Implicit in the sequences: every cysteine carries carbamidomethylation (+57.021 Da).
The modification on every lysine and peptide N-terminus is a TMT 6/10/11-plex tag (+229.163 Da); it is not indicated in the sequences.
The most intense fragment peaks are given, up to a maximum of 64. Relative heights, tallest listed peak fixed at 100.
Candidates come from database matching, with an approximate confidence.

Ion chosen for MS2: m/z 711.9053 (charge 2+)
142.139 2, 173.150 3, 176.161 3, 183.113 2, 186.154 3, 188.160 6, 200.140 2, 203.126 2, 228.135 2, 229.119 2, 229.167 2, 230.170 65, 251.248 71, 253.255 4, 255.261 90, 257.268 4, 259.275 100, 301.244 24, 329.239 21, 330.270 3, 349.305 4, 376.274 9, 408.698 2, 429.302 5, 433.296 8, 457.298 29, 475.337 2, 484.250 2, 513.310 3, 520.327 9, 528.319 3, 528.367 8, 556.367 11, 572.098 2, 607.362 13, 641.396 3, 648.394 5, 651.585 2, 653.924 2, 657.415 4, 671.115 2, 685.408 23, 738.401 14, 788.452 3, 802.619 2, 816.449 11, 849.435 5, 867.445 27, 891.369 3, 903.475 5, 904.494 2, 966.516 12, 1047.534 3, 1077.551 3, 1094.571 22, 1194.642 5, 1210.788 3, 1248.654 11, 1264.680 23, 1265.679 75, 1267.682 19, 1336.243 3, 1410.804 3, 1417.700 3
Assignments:
* 376.274 = y1 +K
* 433.296 = y2 +G
* 520.327 = y3 +S
* 607.362 = y4 +S
* 738.401 = y5 +M
* 867.445 = y6 +E
* 966.516 = y7 +V
* 1094.571 = y8 +Q
* 329.239 = b1 +V
* 457.298 = b2 +Q
* 556.367 = b3 +V
* 685.408 = b4 +E
* 816.449 = b5 +M
* 903.475 = b6 +S
* 1047.534 = b8 +SG
* 849.435 = y6-H2O
* 1077.551 = y8-NH3
* 301.244 = a1
* 429.302 = a2
* 528.367 = a3
* 657.415 = a4
* 788.452 = a5
* 230.170 = tag ion
Interpretation: VQVEMSSGK
Confidence in the match: 0.99
Modifications: only the fixed ones; Molecular formula: C55[13C]8H109N13[15N]2O19S; Precursor error: +0.5 ppm; Matched intensity: 41%; Bonds covered: 8 of 8; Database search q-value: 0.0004; Organism: Mytilus galloprovincialis

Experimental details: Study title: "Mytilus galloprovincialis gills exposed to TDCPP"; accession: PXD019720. The sample was prepared from Mytilus galloprovincialis. Enzymatic digestion was performed using trypsin. Run on LTQ Orbitrap Elite.